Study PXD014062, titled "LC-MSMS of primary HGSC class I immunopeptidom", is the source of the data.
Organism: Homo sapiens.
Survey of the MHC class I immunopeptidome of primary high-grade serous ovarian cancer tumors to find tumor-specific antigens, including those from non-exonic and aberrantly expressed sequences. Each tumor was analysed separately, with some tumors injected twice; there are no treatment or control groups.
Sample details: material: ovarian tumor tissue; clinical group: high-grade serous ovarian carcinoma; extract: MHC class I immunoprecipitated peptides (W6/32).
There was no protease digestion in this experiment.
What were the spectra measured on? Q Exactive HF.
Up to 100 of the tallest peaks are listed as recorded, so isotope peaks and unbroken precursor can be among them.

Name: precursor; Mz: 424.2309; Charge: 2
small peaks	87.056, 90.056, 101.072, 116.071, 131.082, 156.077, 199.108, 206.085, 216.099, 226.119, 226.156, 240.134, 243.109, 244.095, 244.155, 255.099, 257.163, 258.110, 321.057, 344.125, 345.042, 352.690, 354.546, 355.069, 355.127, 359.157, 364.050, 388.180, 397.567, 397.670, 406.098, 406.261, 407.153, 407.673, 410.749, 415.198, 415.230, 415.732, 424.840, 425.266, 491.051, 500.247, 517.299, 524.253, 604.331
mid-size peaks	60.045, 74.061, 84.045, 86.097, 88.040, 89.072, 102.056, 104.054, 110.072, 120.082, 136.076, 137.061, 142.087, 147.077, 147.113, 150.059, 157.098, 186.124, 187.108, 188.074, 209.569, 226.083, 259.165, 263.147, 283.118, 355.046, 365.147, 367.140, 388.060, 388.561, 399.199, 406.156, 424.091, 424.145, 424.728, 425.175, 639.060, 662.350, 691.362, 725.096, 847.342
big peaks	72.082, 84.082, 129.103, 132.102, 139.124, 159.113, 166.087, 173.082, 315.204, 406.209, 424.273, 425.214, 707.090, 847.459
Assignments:
m/z 147.113: y1
m/z 315.204: y3
m/z 517.299: y5
m/z 604.331: y6
m/z 691.362: y7
m/z 157.098: b2
m/z 226.119: b3-H2O
m/z 129.103: a2
m/z 415.230: precursor-H2O++
m/z 847.459: precursor
m/z 60.045: immonium S
m/z 72.082: immonium V
m/z 74.061: immonium T
m/z 84.082: immonium K-NH3
Best candidate: GVSSTTPAK, 95%
Modifications: none
Formula: C35H62N10O14
Theoretical neutral mass: 846.4447 Da
Explained intensity: 29%
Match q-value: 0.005
Protein match: Splicing factor, arginine/serine-rich 19 (SCAF1, Q9H7N4)